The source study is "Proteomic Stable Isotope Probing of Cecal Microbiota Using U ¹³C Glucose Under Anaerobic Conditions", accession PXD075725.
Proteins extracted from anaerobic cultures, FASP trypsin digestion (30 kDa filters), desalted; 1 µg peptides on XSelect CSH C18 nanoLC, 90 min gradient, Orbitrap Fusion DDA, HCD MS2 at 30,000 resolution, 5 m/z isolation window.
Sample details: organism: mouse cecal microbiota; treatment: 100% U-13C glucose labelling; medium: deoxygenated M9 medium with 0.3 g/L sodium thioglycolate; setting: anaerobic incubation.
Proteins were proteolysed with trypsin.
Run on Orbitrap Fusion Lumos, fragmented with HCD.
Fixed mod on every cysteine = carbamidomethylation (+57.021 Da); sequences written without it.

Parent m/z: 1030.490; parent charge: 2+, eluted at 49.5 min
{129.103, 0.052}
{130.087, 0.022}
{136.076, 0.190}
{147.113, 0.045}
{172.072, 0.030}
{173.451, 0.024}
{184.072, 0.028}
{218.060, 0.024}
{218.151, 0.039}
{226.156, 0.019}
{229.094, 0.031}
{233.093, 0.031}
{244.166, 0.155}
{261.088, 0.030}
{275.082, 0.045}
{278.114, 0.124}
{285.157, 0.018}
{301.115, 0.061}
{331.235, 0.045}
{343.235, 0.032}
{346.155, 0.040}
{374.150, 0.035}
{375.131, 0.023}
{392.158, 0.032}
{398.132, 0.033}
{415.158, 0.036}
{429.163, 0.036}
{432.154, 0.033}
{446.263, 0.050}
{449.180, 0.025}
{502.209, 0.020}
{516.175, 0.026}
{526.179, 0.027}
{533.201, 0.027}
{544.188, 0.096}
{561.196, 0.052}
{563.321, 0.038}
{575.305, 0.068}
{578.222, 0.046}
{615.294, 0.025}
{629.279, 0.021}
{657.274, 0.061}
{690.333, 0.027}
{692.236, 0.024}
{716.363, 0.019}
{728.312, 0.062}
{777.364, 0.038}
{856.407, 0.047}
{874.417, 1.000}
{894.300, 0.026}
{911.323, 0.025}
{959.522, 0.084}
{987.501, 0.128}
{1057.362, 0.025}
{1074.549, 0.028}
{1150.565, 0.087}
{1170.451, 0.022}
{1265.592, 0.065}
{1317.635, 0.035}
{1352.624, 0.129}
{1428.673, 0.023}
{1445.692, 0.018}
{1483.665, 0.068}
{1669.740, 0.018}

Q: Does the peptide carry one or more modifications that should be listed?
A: Nope.

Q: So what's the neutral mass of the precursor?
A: The m/z less the proton mass (1.00728), all multiplied by 2, is 2058.965 Da.

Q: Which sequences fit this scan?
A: GCGVQLQNEDPDALGYVPK 0.99

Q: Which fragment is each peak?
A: y1-18 = 129.103; y1-17 = 130.087; immonium Y = 136.076; y1 = 147.113; b2 = 218.060; y2-18 = 226.156; y2 = 244.166; b3 = 275.082; int(GVQ) = 285.157; y3 = 343.235; a4 = 346.155; b4 = 374.150; b5 = 502.209; y5 = 563.321; b6 = 615.294; y9 = 959.522; y10 = 1074.549; y12 = 1317.635; y13-17 = 1428.673; y13 = 1445.692

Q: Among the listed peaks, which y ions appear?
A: y1, y2, y3, y5, y9, y10, y12 and y13.

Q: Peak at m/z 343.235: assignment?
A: The ion observed at m/z 343.235 is y3. It represents the last 3 residues (VPK), charge 1+.